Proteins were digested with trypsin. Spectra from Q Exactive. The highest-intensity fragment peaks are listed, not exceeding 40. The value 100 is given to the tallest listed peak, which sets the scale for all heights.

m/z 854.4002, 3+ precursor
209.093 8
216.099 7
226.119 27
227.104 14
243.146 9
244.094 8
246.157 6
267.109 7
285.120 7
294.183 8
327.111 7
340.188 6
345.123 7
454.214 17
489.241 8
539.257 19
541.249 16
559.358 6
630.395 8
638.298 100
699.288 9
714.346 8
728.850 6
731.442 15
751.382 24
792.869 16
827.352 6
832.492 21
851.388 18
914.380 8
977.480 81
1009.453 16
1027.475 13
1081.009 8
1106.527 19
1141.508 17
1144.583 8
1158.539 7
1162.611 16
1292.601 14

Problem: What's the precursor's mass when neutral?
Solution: Using (m/z − 1.00728) × 3, the mass is 2560.179 Da.

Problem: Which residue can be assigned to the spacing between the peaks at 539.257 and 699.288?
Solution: For a gap of 160.031, the match is cysteine (C) with carbamidomethylation, with residue mass 160.031.

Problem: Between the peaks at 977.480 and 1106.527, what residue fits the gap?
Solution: A gap of 129.047 fits glutamate (E), residue mass 129.043.

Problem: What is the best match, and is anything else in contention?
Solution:
#1 GASSVHC(cam)QSLNKWEPELPSC(cam)FK: 0.99

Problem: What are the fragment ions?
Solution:
ion	m/z
internal EP-H2O	209.093
b3	216.099
internal EP	227.104
internal NK	243.146
b4-H2O	285.120
y2	294.183
internal PSC(cam)-H2O	327.111
internal PEL	340.188
internal PSC(cam)	345.123
y3	454.214
y8^2	489.241
b6	539.257
y4	541.249
y5	638.298
b7	699.288
y6	751.382
b14^2	792.869
b8	827.352
b9	914.380
y8	977.480
b10-H2O	1009.453
b10	1027.475
y9	1106.527
b11	1141.508
y10	1292.601

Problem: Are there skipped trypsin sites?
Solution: Yes: after K12 (1 in all).

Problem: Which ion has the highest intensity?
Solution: m/z 638.298 is due to y5, that is, the last 5 residues (PSCFK), charge 1+.